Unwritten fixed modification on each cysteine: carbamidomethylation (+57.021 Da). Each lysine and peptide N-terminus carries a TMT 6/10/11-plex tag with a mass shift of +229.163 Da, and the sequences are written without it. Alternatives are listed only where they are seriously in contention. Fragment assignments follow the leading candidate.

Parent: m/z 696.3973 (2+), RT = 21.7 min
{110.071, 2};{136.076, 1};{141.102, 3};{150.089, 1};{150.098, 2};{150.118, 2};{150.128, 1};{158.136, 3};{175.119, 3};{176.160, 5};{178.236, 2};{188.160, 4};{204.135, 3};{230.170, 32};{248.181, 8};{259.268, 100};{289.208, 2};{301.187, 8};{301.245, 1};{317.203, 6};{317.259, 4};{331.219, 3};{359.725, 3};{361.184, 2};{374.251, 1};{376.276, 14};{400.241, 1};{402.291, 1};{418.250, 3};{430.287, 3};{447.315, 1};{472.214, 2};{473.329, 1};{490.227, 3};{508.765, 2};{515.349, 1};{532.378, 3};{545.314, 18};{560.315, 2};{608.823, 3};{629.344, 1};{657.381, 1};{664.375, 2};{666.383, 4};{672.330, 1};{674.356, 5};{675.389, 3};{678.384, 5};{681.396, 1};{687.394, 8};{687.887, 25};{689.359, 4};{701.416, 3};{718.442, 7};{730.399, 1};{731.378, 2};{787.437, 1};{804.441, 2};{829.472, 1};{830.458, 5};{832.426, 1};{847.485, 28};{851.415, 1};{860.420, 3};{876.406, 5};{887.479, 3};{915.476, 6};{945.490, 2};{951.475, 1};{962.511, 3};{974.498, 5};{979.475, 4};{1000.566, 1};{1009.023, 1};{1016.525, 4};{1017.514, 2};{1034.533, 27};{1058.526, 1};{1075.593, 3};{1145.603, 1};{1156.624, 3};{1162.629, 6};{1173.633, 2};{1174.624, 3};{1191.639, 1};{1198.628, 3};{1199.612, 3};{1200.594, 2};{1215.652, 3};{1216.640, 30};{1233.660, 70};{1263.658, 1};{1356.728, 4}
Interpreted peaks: 230.17 [whole tag], 289.21 [a1], 317.20 [b1], 359.73 [y4^2], 376.28 [y1], 402.29 [a2], 430.29 [b2], 472.21 [internal-EGER], 508.77 [b7^2], 515.35 [y2-NH3], 532.38 [y2], 545.31 [b3], 674.36 [b4], 687.39 [precursor-H2O^2], 687.89 [precursor-NH3^2], 701.42 [y4-NH3], 718.44 [y4], 731.38 [b5], 829.47 [y5-H2O], 830.46 [y5-NH3], 832.43 [a6], 847.49 [y5], 860.42 [b6], 945.49 [y6-NH3], 962.51 [y6], 1016.53 [b7], 1075.59 [y7]
First choice: SLDEGERK (almost certain)
Elemental formula: C53[13C]8H104N14[15N]2O20
Precursor mass error: -1.5 ppm
Matched intensity: 33%
Cleavages seen: 7 of 7
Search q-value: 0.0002
Source protein: Arginase (rocF, P39138)
Measured neutral mass: 1390.780 Da
Order not fixed by the main ion series: none

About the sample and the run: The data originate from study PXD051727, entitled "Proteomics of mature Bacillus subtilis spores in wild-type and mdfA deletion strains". Organism(s): Bacillus subtilis PY79. Protease: trypsin. Instrument of acquisition: Orbitrap Fusion.